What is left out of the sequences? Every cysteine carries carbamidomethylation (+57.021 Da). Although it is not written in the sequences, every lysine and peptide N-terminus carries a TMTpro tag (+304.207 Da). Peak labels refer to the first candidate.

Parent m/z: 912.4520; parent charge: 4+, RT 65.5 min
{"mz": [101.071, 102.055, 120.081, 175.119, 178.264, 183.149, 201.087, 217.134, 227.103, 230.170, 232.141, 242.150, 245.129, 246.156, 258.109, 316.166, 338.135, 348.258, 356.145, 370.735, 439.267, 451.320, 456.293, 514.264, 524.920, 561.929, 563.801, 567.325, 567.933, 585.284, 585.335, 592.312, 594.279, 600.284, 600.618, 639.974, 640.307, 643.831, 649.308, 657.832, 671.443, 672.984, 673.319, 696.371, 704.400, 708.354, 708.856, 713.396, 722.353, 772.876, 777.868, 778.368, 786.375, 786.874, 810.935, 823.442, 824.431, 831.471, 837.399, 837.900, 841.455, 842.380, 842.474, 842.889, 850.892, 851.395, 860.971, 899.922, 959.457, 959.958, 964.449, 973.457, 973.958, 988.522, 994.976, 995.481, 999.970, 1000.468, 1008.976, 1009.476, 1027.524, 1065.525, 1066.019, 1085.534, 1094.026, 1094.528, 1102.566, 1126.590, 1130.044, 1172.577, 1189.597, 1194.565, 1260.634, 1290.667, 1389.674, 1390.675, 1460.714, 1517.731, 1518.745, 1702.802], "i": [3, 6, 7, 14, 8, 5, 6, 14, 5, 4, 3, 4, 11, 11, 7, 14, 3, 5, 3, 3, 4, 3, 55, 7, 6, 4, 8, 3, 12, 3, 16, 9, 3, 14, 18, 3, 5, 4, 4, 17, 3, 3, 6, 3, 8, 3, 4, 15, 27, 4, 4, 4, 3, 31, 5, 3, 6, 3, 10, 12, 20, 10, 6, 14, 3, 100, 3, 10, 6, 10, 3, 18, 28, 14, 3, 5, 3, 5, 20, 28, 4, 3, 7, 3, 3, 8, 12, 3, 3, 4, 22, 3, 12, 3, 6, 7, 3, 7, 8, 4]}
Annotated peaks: 101.071 is imm. Q; 102.055 is imm. E; 120.081 is imm. F; 175.119 is y1; 201.087 is internal-AE; 217.134 is internal-PF-CO; 227.103 is internal-EP; 242.150 is internal-ALG; 245.129 is internal-PF; 246.156 is y2; 258.109 is internal-QE; 316.166 is internal-PFA; 338.135 is internal-EEP-H2O; 356.145 is internal-EEP; 439.267 is y4-NH3; 456.293 is y4; 514.264 is b6²⁺; 524.920 is b11³⁺; 563.801 is b7²⁺; 567.325 is y5-H2O; 567.933 is b12³⁺; 585.335 is y5; 592.312 is b8²⁺; 600.284 is b13³⁺; 600.618 is b13³⁺ M+1; 649.308 is b14³⁺; 657.832 is b9²⁺; 672.984 is b15³⁺; 673.319 is b15³⁺ M+1; 696.371 is y6-NH3; 704.400 is b3; 713.396 is y6; 722.353 is b10²⁺; 777.868 is b11-H2O²⁺; 778.368 is b11-NH3²⁺; 786.874 is b11²⁺; 823.442 is b4-H2O; 824.431 is b4-NH3; 841.455 is b4; 842.889 is b12-NH3²⁺; 851.395 is b12²⁺; 899.922 is b13²⁺; 964.449 is b14-H2O²⁺; 973.457 is b14²⁺; 973.958 is b14²⁺ M+1; 988.522 is y8; 999.970 is b15-H2O²⁺; 1000.468 is b15-NH3²⁺; 1008.976 is b15²⁺; 1009.476 is b15²⁺ M+1; 1027.524 is b6; 1065.525 is b16²⁺; 1066.019 is b16²⁺ M+1; 1085.534 is y9-NH3; 1094.026 is b17²⁺; 1102.566 is y9; 1126.590 is b7; 1172.577 is y10-NH3; 1189.597 is y10; 1260.634 is y11; 1389.674 is y12; 1390.675 is y12 M+1; 1460.714 is y13; 1517.731 is y14; 1518.745 is y14 M+1
Peptide: QRDHGEVGMEEEPFALGAEASNFQQEPIAR
Estimated confidence: 90%
Modified residues: only the fixed ones
Formula: C150[13C]7H241N43[15N]2O53S
Error: +9.5 ppm
Backbone bonds with an ion: 24 of 29
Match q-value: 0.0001
From protein: Synaptopodin (Synpo, Q8CC35)
Organism: Mus musculus
Precursor neutral mass: 3645.779 Da

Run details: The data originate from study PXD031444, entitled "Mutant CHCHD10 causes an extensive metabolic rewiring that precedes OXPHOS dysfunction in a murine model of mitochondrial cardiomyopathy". The material is from Mus musculus. Proteins were cut into peptides with trypsin. These are HCD spectra acquired on Orbitrap Fusion Lumos.